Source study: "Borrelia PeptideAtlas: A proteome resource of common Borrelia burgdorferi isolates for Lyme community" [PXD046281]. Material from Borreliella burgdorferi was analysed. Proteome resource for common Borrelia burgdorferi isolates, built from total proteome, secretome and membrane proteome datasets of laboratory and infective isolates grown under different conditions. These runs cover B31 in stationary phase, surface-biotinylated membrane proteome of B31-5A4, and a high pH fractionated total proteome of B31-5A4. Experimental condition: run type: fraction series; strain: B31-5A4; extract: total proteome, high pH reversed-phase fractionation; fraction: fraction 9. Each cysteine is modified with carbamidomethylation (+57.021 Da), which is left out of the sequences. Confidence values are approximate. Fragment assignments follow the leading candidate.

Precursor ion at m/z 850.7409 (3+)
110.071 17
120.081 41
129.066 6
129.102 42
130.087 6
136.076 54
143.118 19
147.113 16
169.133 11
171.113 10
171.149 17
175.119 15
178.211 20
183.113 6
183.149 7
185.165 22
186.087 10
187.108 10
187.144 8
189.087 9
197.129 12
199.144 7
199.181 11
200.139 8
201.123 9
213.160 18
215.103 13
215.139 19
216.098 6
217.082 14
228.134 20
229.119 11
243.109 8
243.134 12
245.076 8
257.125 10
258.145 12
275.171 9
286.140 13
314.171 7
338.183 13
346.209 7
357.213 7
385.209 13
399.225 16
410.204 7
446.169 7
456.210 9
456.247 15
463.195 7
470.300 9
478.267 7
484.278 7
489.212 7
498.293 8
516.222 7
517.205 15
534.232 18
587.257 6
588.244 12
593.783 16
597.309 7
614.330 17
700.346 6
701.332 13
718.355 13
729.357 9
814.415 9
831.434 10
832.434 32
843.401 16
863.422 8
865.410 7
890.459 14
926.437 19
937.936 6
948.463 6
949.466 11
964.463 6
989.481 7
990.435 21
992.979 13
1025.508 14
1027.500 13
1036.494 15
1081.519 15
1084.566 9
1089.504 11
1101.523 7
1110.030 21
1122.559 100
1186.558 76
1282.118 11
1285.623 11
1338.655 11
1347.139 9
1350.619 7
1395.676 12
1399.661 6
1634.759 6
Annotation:
175.119: y1
338.183: y2
614.330: y4
729.357: y5
843.401: y6
990.435: y7
1089.504: y8
1186.558: y9
593.783: y9 2+
463.195: b5
534.232: b6
718.355: b8
831.434: b9
597.309: y4-NH3
926.437: y7-CH4SO
1025.508: y8-CH4SO
1122.559: y9-CH4SO
1285.623: y10-CH4SO
1399.661: y11-CH4SO
446.169: b5-NH3
516.222: b6-H2O
517.205: b6-NH3
587.257: b7-H2O
588.244: b7-NH3
700.346: b8-H2O
701.332: b8-NH3
814.415: b9-NH3
243.109: GNA internal
257.125: NAA internal
120.081: imm(F)
136.076: imm(Y)
ID: SGFGNAALIAGQNYPVM[Oxidation]NDYIYR [99%]
Calculated monoisotopic mass: 2549.2009 Da | Share of listed intensity explained: 42% | Precursor neutral mass: 2549.201 Da | Order not shown by the fragments: S1-N5, A7-L8, A10-Y14, Y20-I21